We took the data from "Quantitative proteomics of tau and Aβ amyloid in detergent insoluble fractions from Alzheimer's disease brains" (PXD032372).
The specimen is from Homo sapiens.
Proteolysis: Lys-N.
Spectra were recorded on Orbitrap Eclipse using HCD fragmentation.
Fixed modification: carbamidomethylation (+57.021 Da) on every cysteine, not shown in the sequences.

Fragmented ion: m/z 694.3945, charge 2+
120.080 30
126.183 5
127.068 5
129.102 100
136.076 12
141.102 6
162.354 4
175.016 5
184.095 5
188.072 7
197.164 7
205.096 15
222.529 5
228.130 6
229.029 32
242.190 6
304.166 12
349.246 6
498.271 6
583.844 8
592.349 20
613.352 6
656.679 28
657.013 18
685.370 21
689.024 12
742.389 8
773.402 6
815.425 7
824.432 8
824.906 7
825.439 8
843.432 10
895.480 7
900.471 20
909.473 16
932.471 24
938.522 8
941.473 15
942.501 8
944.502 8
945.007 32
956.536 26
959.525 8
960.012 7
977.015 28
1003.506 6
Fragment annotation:
205.096  y1+
242.190  b2+
304.166  y2+
583.844  b10-NH3++
592.349  b10++
613.352  b5+
742.389  b6+
825.439  b7-H2O+
843.432  b7+
938.522  b8-H2O+
956.536  b8+
Leading candidate: KIELEETIKVW (confidence 99%)
PTMs: none | Theoretical neutral mass: 1386.7759 Da | Precursor mass error: -1.0 ppm | Bond coverage: 7 of 10 | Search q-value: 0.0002 | Protein match: NADH dehydrogenase [ubiquinone] 1 alpha subcomplex subunit 6 (NDUFA6, P56556) | Position in protein: 87-97 | Protein's organism: Homo sapiens | Observed mass: 1386.774 Da